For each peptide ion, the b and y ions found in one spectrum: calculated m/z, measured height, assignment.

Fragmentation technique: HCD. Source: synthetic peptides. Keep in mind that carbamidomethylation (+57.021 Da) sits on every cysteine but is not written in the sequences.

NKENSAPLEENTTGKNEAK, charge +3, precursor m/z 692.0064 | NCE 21
#1 147.113 <6> y1
#2 218.150 <31> y2
#3 243.145 <26> b2
#4 372.188 <14> b3
#5 481.749 <10> y9^2
#6 486.231 <5> b4
#7 546.270 <8> y10^2
#8 573.263 <4> b5
#9 613.786 <4> b11^2
#10 644.300 <12> b6
#11 646.352 <6> y6
#12 664.310 <6> b12^2
#13 715.860 <27> y13^2
#14 747.400 <9> y7
#15 751.378 <13> y14^2
#16 794.894 <15> y15^2
#17 848.447 <4> y8
#18 851.916 <50> y16^2
#19 916.437 <100> y17^2
#20 928.935 <53> b17^2
#21 962.490 <6> y9
#22 964.453 <13> b18^2
#23 983.479 <3> b9
#24 1112.522 <4> b10

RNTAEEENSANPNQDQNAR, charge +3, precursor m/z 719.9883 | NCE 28
#1 175.119 <4> y1
#2 246.156 <5> y2
#3 271.151 <1> b2
#4 351.164 <1> b6^2
#5 360.199 <6> y3
#6 366.175 <1> y6^2
#7 372.199 <2> b3
#8 415.686 <3> b7^2
#9 423.197 <2> y7^2
#10 443.236 <8> b4
#11 471.723 <90> y8^2
#12 472.707 <9> b8^2
#13 488.258 <12> y4
#14 516.223 <30> b9^2
#15 528.745 <17> y9^2
#16 551.742 <1> b10^2
#17 564.263 <1> y10^2
#18 572.279 <17> b5
#19 603.284 <18> y5
#20 607.779 <1> y11^2
#21 608.763 <3> b11^2
#22 657.289 <5> b12^2
#23 701.321 <20> b6
#24 714.311 <18> b13^2
#25 731.343 <20> y6
#26 778.340 <2> b14^2
#27 830.364 <24> b7
#28 845.386 <16> y7
#29 942.439 <100> y8
#30 944.407 <22> b8
#31 1031.439 <11> b9
#32 1056.482 <33> y9
#33 1102.476 <24> b10
#34 1127.519 <6> y10
#35 1214.551 <2> y11
#36 1216.519 <42> b11
#37 1328.594 <1> y12

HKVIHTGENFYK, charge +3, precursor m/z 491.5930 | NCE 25
#1 147.113 <59> y1
#2 308.190 <100> b5^2
#3 310.176 <16> y2
#4 358.714 <31> b6^2
#5 387.224 <8> b7^2
#6 429.703 <9> y7^2
#7 478.314 <9> b4
#8 498.233 <17> y8^2
#9 508.767 <31> b9^2
#10 582.301 <31> b10^2
#11 604.309 <18> y10^2
#12 663.833 <31> b11^2
#13 668.356 <39> y11^2
#14 700.330 <20> y5
#15 757.352 <34> y6
#16 858.399 <53> y7
#17 995.458 <12> y8

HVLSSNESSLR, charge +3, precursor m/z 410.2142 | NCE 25
#1 175.119 <26> y1
#2 188.121 <2> y3^2
#3 231.637 <4> y4^2
#4 237.135 <24> b2
#5 288.203 <18> y2
#6 350.219 <24> b3
#7 353.180 <8> y6^2
#8 375.235 <88> y3
#9 384.188 <4> b7^2
#10 437.251 <23> b4
#11 462.267 <100> y4
#12 524.283 <11> b5
#13 591.310 <32> y5
#14 638.326 <26> b6
#15 705.353 <36> y6
#16 767.368 <8> b7

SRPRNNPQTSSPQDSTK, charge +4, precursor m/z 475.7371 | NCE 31
#1 147.113 <14> y1
#2 244.140 <6> b2
#3 248.160 <5> y2
#4 335.193 <20> y3
#5 338.169 <68> y6^2
#6 363.194 <50> b6^2
#7 411.720 <8> b7^2
#8 450.219 <33> y4
#9 475.749 <100> b8^2
#10 526.273 <29> b9^2
#11 569.789 <46> b10^2
#12 578.278 <24> y5
#13 613.305 <66> b11^2
#14 675.331 <82> y6
#15 762.363 <19> y7
#16 849.395 <7> y8

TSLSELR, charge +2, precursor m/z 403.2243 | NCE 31
#1 175.119 <44> y1
#2 189.087 <32> b2
#3 288.203 <44> y2
#4 417.246 <13> y3
#5 504.278 <100> y4
#6 617.362 <94> y5
#7 704.394 <38> y6

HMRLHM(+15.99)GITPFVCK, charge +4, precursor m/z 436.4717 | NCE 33
#1 147.113 <21> y1
#2 269.107 <5> b2
#3 274.800 <10> b6^3
#4 293.807 <13> b7^3
#5 307.143 <90> y2
#6 325.670 <41> y5^2
#7 338.179 <31> b5^2
#8 365.185 <9> b9^3
#9 376.194 <3> y6^2
#10 397.536 <2> b10^3
#11 406.212 <48> y3
#12 411.697 <26> b6^2
#13 425.208 <6> b3
#14 440.207 <100> b7^2
#15 492.260 <2> y12^3
#16 496.749 <29> b8^2
#17 547.273 <9> b9^2
#18 553.280 <42> y4
#19 650.333 <49> y5
#20 675.351 <13> b5
#21 751.381 <4> y6
#22 879.408 <3> b7

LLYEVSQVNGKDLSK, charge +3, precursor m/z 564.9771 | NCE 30
#1 147.113 <11> y1
#2 227.175 <30> b2
#3 234.145 <9> y2
#4 347.229 <8> y3
#5 381.211 <2> y7^2
#6 390.239 <2> b3
#7 430.745 <1> y8^2
#8 462.256 <5> y4
#9 494.775 <4> y9^2
#10 519.281 <4> b4
#11 538.291 <28> y10^2
#12 587.825 <45> y11^2
#13 590.351 <2> y5
#14 652.346 <26> y12^2
#15 733.878 <100> y13^2
#16 761.415 <24> y7
#17 790.420 <16> y14^2
#18 860.484 <19> y8
#19 988.542 <7> y9
#20 1075.574 <28> y10
#21 1174.643 <11> y11
#22 1303.685 <2> y12

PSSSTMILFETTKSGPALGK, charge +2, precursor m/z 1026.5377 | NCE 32
#1 147.113 <6> y1
#2 185.092 <13> b2
#3 204.134 <18> y2
#4 272.124 <15> b3
#5 317.218 <19> y3
#6 359.156 <13> b4
#7 460.204 <15> b5
#8 485.308 <22> y5
#9 542.330 <36> y6
#10 591.244 <59> b6
#11 629.362 <53> y7
#12 704.328 <74> b7
#13 757.457 <25> y8
#14 817.412 <44> b8
#15 847.463 <7> y16^2
#16 858.504 <20> y9
#17 868.432 <3> b17^2
#18 890.979 <8> y17^2
#19 924.974 <2> b18^2
#20 934.495 <13> y18^2
#21 959.552 <45> y10
#22 964.481 <17> b9
#23 978.011 <11> y19^2
#24 1088.595 <61> y11
#25 1093.523 <13> b10
#26 1194.571 <2> b11
#27 1235.663 <100> y12
#28 1348.747 <99> y13
#29 1423.714 <3> b13
#30 1461.831 <34> y14
#31 1592.872 <8> y15
#32 1693.919 <3> y16

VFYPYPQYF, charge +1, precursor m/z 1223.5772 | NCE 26
#1 247.144 <4> b2
#2 410.207 <5> b3
#3 507.260 <6> b4
#4 554.261 <100> y4
#5 670.324 <6> b5
#6 717.324 <8> y5
#7 814.377 <66> y6
#8 895.435 <5> b7
#9 977.440 <24> y7
#10 1058.498 <9> b8

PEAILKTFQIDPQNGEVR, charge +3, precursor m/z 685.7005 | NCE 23
#1 175.119 <12> y1
#2 227.103 <49> b2
#3 274.187 <13> y2
#4 298.140 <17> b3
#5 400.206 <72> y7^2
#6 411.224 <19> b4
#7 457.720 <17> y8^2
#8 514.262 <5> y9^2
#9 514.792 <12> b9^2
#10 524.308 <19> b5
#11 571.334 <18> b10^2
#12 574.294 <15> y5
#13 578.291 <9> y10^2
#14 628.848 <92> b11^2
#15 702.349 <10> y12^2
#16 702.353 <10> y6
#17 741.404 <7> b13^2
#18 766.397 <9> y13^2
#19 799.406 <100> y7
#20 822.939 <25> y14^2
#21 891.457 <12> b16^2
#22 914.433 <31> y8
#23 914.999 <51> y16^2
#24 979.521 <13> y17^2
#25 1027.517 <16> y9
#26 1256.688 <14> b11

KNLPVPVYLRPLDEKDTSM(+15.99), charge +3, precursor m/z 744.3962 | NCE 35
#1 166.053 <75> y1
#2 243.145 <38> b2
#3 253.085 <49> y2
#4 354.133 <10> y3
#5 356.229 <70> b3
#6 469.160 <6> y4
#7 552.350 <13> b5
#8 597.255 <6> y5
#9 726.297 <14> y6
#10 742.359 <9> y12^2
#11 748.472 <4> b7
#12 753.446 <4> b13^2
#13 791.893 <3> y13^2
#14 817.967 <5> b14^2
#15 840.419 <100> y14^2
#16 889.953 <11> y15^2
#17 938.480 <28> y16^2
#18 995.022 <6> y17^2
#19 1051.461 <8> y9
#20 1207.562 <4> y10
#21 1679.831 <3> y14

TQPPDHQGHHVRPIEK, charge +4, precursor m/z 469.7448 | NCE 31
#1 147.113 <5> y1
#2 230.114 <20> b2
#3 276.155 <2> y2
#4 439.764 <7> y7^2
#5 508.293 <2> y8^2
#6 517.271 <19> y13^3
#7 549.622 <100> y14^3
#8 568.255 <2> b10^2
#9 600.833 <2> y10^2
#10 669.363 <7> y11^2
#11 726.876 <4> y12^2
#12 741.462 <4> y6
#13 775.403 <23> y13^2
#14 878.521 <3> y7

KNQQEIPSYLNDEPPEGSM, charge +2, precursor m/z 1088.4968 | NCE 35
#1 150.058 <2> y1
#2 237.090 <2> y2
#3 243.145 <2> b2
#4 294.112 <1> y3
#5 371.204 <2> b3
#6 423.154 <1> y4
#7 499.262 <3> b4
#8 520.207 <16> y5
#9 617.260 <100> y6
#10 628.305 <6> b5
#11 741.389 <20> b6
#12 746.303 <1> y7
#13 925.474 <1> b8
#14 1088.537 <7> b9
#15 1201.621 <1> b10
#16 1315.664 <1> b11
#17 1430.691 <1> b12
#18 1435.605 <1> y13
#19 1559.734 <1> b13